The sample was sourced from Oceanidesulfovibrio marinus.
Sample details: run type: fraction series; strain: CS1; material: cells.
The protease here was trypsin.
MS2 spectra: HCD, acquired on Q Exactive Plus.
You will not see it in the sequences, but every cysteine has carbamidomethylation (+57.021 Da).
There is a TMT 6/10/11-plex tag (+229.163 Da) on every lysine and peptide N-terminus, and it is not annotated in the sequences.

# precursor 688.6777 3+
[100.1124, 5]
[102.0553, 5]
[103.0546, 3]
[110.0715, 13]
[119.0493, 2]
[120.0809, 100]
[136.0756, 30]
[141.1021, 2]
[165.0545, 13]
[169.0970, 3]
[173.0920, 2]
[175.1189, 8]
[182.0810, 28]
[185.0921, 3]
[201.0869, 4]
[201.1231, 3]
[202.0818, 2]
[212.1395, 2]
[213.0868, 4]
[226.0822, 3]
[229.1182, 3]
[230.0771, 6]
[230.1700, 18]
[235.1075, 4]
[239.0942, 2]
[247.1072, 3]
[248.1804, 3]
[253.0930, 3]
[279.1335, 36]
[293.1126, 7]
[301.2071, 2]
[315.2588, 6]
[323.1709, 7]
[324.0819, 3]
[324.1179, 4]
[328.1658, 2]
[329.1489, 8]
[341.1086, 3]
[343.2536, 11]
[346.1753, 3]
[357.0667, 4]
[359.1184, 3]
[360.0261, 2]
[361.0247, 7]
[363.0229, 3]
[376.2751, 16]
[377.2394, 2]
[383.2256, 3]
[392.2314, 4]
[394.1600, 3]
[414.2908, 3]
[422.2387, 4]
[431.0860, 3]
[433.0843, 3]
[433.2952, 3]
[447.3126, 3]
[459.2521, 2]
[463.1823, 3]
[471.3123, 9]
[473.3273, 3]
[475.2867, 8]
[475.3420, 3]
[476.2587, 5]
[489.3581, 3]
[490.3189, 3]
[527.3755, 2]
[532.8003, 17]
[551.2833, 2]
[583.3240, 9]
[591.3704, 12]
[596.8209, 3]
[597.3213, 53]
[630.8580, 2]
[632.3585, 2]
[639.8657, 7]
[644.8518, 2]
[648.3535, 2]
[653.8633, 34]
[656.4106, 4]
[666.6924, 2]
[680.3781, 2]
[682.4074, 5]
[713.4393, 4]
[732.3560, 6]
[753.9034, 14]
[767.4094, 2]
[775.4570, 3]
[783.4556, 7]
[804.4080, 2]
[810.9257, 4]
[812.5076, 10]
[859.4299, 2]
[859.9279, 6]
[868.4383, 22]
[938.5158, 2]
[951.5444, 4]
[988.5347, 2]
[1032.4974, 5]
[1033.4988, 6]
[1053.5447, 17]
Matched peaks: 182.08 -> y(1) +Y; 329.15 -> y(2) +F; 301.21 -> b(1) +A; 414.29 -> b(2) +I; 527.38 -> b(3) +L; 713.44 -> b(5) +EG; 812.51 -> b(6) +V; 475.29 -> b(7)(2+) +H; 532.80 -> b(8)(2+) +D; 597.32 -> b(9)(2+) +E; 653.86 -> b(10)(2+) +L; 753.90 -> b(12)(2+) +AE; 810.93 -> b(13)(2+) +N; 868.44 -> b(14)(2+) +D; 644.85 -> b(10)-H2O(2+); 680.38 -> b(11)-H2O(2+); 859.43 -> b(14)-H2O(2+); 859.93 -> b(14)-NH3(2+); 173.09 -> int AE-CO; 201.09 -> int AE; 202.08 -> int ND-CO; 230.08 -> int ND; 253.09 -> int HD; 341.11 -> int END-H2O; 359.12 -> int END; 102.06 -> immonium E; 110.07 -> immonium H; 120.08 -> immonium F; 136.08 -> immonium Y; 230.17 -> cleaved tag
Ranked matches:
  AILEGVHDELAENDFY 99%
Formula: C90[13C]4H139N20[15N]O31
Theoretical neutral mass: 2063.0050 Da
Explained intensity: 54%
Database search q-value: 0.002
Source protein: ATP synthase subunit beta (atpD, A0A6P1ZNR4)
Position in protein: 437-452
Species: Oceanidesulfovibrio marinus
Observed mass: 2063.011 Da
Order taken from the database: E4-G5, A11-E12